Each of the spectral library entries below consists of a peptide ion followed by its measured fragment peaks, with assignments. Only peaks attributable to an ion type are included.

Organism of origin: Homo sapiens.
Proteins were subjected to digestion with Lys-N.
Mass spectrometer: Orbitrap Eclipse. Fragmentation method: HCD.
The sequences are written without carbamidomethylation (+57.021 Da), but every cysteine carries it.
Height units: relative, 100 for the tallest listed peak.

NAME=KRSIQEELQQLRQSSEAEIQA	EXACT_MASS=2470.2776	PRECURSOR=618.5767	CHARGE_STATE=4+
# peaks
200.103 39 = y2-H2O
201.086 43 = y2-NH3
218.113 25 = y2
242.150 15 = int. IQ
288.118 8 = int. SEA
436.238 8 = b7^2+
492.773 12 = b8^2+
556.807 13 = b9^2+
604.668 8 = b15^3+
620.834 11 = b10^2+
647.684 35 = b16^3+
671.352 27 = b17^3+
742.423 9 = b6
755.433 9 = b12^2+
819.464 8 = b13^2+
854.467 9 = b14-NH3^2+
897.486 20 = b15-H2O^2+
906.495 16 = b15^2+
971.012 89 = b16^2+
984.544 8 = b8
1006.532 88 = b17^2+
1071.058 100 = b18^2+
Posterior probability: 0.99